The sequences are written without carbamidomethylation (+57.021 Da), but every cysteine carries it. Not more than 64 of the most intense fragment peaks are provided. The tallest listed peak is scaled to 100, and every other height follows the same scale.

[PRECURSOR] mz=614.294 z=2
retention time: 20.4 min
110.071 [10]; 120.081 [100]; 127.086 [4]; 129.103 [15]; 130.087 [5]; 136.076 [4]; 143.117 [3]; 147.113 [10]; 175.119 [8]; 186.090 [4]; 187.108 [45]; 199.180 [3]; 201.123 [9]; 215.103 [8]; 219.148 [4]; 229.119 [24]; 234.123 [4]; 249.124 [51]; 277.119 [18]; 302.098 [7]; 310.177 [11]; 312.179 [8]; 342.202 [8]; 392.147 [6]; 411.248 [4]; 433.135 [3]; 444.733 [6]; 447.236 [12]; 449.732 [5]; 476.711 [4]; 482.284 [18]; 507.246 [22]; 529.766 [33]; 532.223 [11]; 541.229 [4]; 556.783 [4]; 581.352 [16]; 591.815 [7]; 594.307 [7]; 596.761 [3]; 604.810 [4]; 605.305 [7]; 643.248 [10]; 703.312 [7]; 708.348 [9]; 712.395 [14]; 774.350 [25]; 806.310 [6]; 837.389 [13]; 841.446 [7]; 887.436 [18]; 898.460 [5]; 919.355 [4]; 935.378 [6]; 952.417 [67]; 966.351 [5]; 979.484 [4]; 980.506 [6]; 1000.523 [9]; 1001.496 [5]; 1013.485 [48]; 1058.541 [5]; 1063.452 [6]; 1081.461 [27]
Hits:
  DVN(deam)GEMVAVHR - near certain
Modifications: deamidation on N3
Calculated monoisotopic mass: 1226.5714 Da
Cleavages seen: 10 of 10
Taxon: Mus musculus
Observed mass: 1226.573 Da
Residues the ladder does not order: none
Peak identities: 175.119 -> y1, 312.179 -> y2, 411.248 -> y3, 482.284 -> y4, 581.352 -> y5, 712.395 -> y6, 841.446 -> y7, 898.460 -> y8, 449.732 -> y8++, 1013.485 -> y9, 507.246 -> y9++, 556.783 -> y10++, 215.103 -> b2, 187.108 -> a2, 302.098 -> internal N(deam)GE, 110.071 -> Imm-H

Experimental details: Sampled organism(s): Mus musculus. The proteins were cleaved with trypsin. Recorded with HCD fragmentation (instrument: Orbitrap Exploris 480).